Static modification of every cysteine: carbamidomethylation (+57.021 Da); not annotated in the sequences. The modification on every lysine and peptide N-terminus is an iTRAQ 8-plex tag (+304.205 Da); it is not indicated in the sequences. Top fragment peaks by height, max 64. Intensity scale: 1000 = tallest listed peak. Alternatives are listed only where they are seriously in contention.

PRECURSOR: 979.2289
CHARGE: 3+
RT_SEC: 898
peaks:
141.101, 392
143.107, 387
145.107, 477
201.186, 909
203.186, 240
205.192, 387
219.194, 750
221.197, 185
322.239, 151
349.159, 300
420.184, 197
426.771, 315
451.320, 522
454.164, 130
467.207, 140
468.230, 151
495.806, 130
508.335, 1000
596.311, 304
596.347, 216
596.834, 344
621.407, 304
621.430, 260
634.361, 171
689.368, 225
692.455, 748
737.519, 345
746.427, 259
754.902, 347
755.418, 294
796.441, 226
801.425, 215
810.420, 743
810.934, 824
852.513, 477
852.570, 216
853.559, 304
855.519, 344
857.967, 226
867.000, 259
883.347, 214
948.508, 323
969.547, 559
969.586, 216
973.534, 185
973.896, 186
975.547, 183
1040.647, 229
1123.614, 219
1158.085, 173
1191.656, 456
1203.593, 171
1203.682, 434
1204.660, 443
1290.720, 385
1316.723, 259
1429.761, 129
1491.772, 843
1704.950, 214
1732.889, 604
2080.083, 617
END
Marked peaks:
508.335 y2+
1491.772 b8+
692.455 y4+
810.420 b9++
451.320 y1+
1191.656 b5+
1203.682 y8+
1290.720 b6+
737.519 b1+
855.519 y5+
948.508 b11++
426.771 b2++
621.430 y3+
857.967 b10-H2O++
969.586 y6+
801.425 b9-H2O++
420.184 int(ANYA)
973.534 precursor-NH3+++
1158.085 b15++
Top hit: KDHSDVSNQLYANYAIGK
ID confidence: 0.99
PTMs: only the fixed ones
Molecular formula: C109[13C]21H207N34[15N]3O39
Monoisotopic mass: 2934.5967 Da
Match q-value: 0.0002

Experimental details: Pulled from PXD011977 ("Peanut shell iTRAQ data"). Source species: Arachis hypogaea. Conditions of this sample: run type: fraction series; material: shell; extract: high-pH reversed-phase peptide fraction; itraq channels: mixed treatment conditions. Peptides were produced with trypsin as the protease. The mass spectrometer used for acquisition was TripleTOF 5600.